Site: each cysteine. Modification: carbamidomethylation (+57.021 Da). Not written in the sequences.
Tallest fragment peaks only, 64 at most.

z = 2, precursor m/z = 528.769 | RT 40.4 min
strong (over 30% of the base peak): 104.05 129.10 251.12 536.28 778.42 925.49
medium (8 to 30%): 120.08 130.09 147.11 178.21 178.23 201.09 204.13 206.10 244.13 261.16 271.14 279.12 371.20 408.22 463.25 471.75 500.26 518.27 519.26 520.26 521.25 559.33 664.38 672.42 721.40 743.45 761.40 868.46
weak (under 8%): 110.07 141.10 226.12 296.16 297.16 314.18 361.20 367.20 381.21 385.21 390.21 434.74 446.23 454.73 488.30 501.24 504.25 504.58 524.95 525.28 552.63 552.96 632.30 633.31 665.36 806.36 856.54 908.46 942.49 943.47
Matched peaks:
mz,ion
251.12,a2
778.42,y5
925.49,y6
129.10,y1-18
104.05,immonium M
536.28,y4
518.27,y4-18
521.25,b3
261.16,y2
463.25,y6^2
147.11,y1
408.22,y3
519.26,y4-17
279.12,b2
120.08,immonium F
761.40,y5-17
371.20,internal K[GG]Q
520.26,parent-17^2
244.13,y2-17
130.09,y1-17
390.21,y3-18
908.46,y6-17
454.73,y6-17^2
Proposed peptide: MFK[GG]QFNK - 0.99
Mods: a diglycine remnant of ubiquitin on K3 | Elemental formula: C48H73N13O12S | Monoisotopic mass: 1055.5222 Da | Intensity explained: 62% | Cleavages seen: 6 of 6 | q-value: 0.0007

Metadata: The sample was sourced from Homo sapiens. Recorded for this sample: strain: HEK293T; material: cells; genotype: mysterin RING finger mutant (H4014N) overexpression; extract: K-ε-GG ubiquitin remnant peptide enrichment. The proteins underwent trypsin digestion. Instrument used: Orbitrap Fusion Lumos. Fragmentation used: HCD.